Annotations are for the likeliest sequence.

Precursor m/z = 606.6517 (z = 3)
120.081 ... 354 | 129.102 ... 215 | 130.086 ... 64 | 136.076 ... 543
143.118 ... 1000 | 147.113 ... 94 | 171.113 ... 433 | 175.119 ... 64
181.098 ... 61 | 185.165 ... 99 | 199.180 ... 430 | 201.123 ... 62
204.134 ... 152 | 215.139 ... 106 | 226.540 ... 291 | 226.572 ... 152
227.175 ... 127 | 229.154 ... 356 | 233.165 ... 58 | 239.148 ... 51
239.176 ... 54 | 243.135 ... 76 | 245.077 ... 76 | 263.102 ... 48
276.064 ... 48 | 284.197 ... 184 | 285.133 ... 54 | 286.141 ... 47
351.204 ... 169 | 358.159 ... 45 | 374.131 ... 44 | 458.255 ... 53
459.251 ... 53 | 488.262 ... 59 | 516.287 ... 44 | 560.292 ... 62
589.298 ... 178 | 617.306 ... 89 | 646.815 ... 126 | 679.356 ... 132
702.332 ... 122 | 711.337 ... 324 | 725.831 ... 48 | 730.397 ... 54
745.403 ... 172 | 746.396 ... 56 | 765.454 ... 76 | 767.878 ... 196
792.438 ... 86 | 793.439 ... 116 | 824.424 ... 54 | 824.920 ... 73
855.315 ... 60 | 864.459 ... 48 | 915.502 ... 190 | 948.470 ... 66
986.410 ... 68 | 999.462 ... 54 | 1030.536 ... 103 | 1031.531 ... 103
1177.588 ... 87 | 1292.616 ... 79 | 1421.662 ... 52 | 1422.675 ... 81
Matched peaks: 147.113 is y1 | 204.134 is y2 | 351.204 is y3 | 488.262 is y4 | 617.306 is y5 | 745.403 is y6 | 915.502 is y8 | 458.255 is y8^2 | 1030.536 is y9 | 1177.588 is y10 | 589.298 is y10^2 | 1292.616 is y11 | 646.815 is y11^2 | 1421.662 is y12 | 711.337 is y12^2 | 767.878 is y13^2 | 824.424 is y14^2 | 171.113 is b2 | 284.197 is b3 | 129.102 is y1-H2O | 130.086 is y1-NH3 | 702.332 is y12-H2O^2 | 143.118 is a2 | 199.180 is internal-IL-CO | 215.139 is internal-IE-CO | 227.175 is internal-IL | 243.135 is internal-IE | 245.077 is internal-ED | 263.102 is internal-DF | 285.133 is internal-HF | 286.141 is internal-DGI | 358.159 is internal-IED | 120.081 is immonium F | 824.920 is y14^2 M+1 | 1031.531 is y9 M+1 | 1422.675 is y12 M+1
Hits:
1) GILIEDFDGIKEHFGK (confidence 0.99)
Modifications: none | Calculated mass: 1816.9359 Da | Explained intensity: 67% | Cleavages seen: 13 of 15 | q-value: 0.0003 | Protein: Uncharacterized protein (CBS1_04960, A0ABX5QRW9) | Location: 226-241 | Species: Fervidobacterium changbaicum

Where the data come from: The sample comes from Fervidobacterium changbaicum. The sample: strain: CBS-1; genome: CP026721. The peptides come from proteins digested with trypsin. Measured on Orbitrap Exploris 480.